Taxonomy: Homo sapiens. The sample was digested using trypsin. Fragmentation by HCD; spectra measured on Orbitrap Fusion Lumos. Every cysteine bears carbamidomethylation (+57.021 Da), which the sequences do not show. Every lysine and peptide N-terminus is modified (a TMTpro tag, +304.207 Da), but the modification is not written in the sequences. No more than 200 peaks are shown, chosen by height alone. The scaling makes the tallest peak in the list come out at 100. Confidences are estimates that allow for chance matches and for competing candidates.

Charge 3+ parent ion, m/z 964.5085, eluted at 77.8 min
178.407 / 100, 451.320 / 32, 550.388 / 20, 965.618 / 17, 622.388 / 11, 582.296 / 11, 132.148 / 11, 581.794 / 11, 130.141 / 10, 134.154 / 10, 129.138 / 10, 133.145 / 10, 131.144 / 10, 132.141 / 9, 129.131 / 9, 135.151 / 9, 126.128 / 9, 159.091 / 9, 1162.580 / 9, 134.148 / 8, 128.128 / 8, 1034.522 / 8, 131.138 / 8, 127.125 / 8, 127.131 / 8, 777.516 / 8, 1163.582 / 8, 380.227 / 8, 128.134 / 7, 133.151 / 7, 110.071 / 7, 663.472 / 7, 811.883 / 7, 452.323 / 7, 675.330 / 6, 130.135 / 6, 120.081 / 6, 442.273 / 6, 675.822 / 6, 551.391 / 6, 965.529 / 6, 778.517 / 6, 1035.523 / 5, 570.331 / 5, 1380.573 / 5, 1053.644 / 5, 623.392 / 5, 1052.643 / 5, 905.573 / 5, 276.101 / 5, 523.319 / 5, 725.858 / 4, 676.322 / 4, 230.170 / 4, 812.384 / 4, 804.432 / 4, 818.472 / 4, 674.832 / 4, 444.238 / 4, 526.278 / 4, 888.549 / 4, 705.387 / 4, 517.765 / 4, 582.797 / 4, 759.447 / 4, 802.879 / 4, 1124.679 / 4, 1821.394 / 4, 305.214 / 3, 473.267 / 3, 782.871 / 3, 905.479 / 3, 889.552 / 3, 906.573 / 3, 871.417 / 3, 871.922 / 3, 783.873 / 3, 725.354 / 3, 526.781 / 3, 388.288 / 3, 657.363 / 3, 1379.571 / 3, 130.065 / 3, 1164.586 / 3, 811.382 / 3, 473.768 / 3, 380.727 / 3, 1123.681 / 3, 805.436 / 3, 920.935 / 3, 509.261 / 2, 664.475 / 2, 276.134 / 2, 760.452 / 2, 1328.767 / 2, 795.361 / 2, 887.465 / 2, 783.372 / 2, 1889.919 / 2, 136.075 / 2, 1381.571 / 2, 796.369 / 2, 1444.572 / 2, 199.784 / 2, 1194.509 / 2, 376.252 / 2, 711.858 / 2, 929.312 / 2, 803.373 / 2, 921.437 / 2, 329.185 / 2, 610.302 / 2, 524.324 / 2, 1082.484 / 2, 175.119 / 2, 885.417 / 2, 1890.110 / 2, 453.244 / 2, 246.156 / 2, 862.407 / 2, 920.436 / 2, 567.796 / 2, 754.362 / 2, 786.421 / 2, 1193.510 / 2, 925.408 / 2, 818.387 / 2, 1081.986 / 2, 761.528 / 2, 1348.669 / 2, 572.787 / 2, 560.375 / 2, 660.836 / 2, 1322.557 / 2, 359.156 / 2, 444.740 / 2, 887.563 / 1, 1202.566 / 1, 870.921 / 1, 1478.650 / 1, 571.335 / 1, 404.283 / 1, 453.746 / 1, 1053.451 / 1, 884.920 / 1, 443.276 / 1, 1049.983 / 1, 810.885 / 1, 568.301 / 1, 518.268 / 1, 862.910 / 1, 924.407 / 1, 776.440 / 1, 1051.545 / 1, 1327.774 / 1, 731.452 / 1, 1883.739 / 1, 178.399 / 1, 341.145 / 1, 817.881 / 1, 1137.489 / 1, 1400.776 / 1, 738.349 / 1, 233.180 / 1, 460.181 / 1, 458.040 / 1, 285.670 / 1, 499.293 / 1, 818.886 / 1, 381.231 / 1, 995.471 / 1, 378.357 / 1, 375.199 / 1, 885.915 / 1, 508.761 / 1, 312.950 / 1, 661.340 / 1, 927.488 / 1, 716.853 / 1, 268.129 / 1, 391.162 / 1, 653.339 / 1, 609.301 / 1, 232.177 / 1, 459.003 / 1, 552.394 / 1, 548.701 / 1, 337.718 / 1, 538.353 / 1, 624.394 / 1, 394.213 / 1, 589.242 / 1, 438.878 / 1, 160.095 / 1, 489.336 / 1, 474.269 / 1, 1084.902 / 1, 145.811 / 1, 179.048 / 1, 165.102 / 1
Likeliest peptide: HGASFTEQWTDGFAFQNLVK (99%)
Calculated mass: 2890.4899 Da | Share of listed intensity explained: 57% | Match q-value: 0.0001 | Source protein: Serine/threonine-protein kinase tousled-like 1 (TLK1, Q9UKI8) | Protein's organism: Homo sapiens | Neutral mass: 2890.504 Da | Order taken from the database: none
Identified fragments: imm(H) (110.071) | imm(F) (120.081) | reporter (126.128) | reporter (127.125) | reporter (127.131) | reporter (128.128) | reporter (128.134) | reporter (129.131) | reporter (129.138) | reporter (130.135) | reporter (130.141) | reporter (131.138) | reporter (131.144) | reporter (132.141) | reporter (132.148) | reporter (133.145) | reporter (133.151) | reporter (134.148) | reporter (134.154) | reporter (135.151) | imm(W) (159.091) | imm(W) M+1 (160.095) | internal FQ (276.134) | b3++ (285.670) | tag ion (305.214) | b4++ (329.185) | internal TEQ-H2O (341.145) | internal TEQ (359.156) | internal DGFA (391.162) | b1 (442.273) | b1 M+1 (443.276) | b6-H2O++ (444.238) | b6-H2O++ M+1 (444.740) | y1 (451.320) | y1 M+1 (452.323) | b6++ (453.244) | b6++ M+1 (453.746) | internal WTDG (460.181) | b2 (499.293) | b7-H2O++ (508.761) | b7++ (517.765) | b7++ M+1 (518.268) | y2 (550.388) | y2 M+1 (551.391) | y2 M+2 (552.394) | b3 (570.331) | b3 M+1 (571.335) | b8-H2O++ (572.787) | b8++ (581.794) | b8++ M+1 (582.296) | b8++ M+2 (582.797) | b4 (657.363) | y3 (663.472) | y3 M+1 (664.475) | b9++ (674.832) | b9++ M+1 (675.330) | b10++ (725.354) | b10++ M+1 (725.858) | a5 (776.440) | y4 (777.516) | y4 M+1 (778.517) | b11++ (782.871) | b11++ M+1 (783.372) | b11++ M+2 (783.873) | b5-H2O (786.421) | b5 (804.432) | b5 M+1 (805.436) | b12++ (811.382) | b13++ (884.920) | b13++ M+1 (885.417) | b13++ M+2 (885.915) | b6-H2O (887.465) | y5-NH3 (888.549) | y5-NH3 M+1 (889.552) | b6 (905.479) | y5 (905.573) | y5 M+1 (906.573) | b14++ (920.436) | b14++ M+1 (920.935) | b14++ M+2 (921.437) | b7 (1034.522) | b7 M+1 (1035.523) | y6 (1052.643) | y6 M+1 (1053.644) | y7 (1123.681) | b8 (1162.580) | b8 M+1 (1163.582) | b8 M+2 (1164.586) | y9 (1327.774) | b9 (1348.669)